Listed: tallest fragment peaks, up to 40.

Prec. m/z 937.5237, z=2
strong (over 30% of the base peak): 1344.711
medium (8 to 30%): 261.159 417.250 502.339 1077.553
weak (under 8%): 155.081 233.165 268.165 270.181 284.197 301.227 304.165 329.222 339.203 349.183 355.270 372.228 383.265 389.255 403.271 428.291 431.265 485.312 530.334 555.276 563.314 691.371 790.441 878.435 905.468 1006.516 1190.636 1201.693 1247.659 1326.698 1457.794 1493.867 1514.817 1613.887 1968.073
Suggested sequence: LFVGLPGLATDVQTISSR
Confidence: very strong, 99%
Mods: none
Calculated mass: 1873.0309 Da
Mass error: +1.0 ppm
Share of listed intensity explained: 83%
Bond coverage: 13 of 17
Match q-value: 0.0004
Protein: Proteasome subunit beta (NEMVEDRAFT_v1g99390, A7S085)
Organism: Nematostella vectensis
Neutral mass: 1873.033 Da
Order not shown by the fragments: L1-F2, T14-I15, S16-R18
Fragment assignments: 1344.711: y13 | 417.250: b4 | 1077.553: y10 | 502.339: a5 | 261.159: b2 | 1006.516: y9 | 389.255: a4 | 790.441: y7 | 233.165: a2 | 1514.817: y15 | 1326.698: y13-H2O | 1247.659: y12 | 270.181: internal VGL | 530.334: b5 | 304.165: internal FVG | 349.183: y3 | 905.468: y8 | 691.371: y6 | 268.165: internal GLP | 1457.794: y14 | 1190.636: y11 | 339.203: internal PGLA | 563.314: y5 | 155.081: internal PG | 1613.887: y16 | 555.276: internal PGLATD

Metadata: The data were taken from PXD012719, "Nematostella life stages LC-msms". The sample material stems from Nematostella vectensis. The protease here was trypsin. Spectra were acquired on Q Exactive. Fragment peaks have been charge-reduced to 1+ wherever their charge could be determined.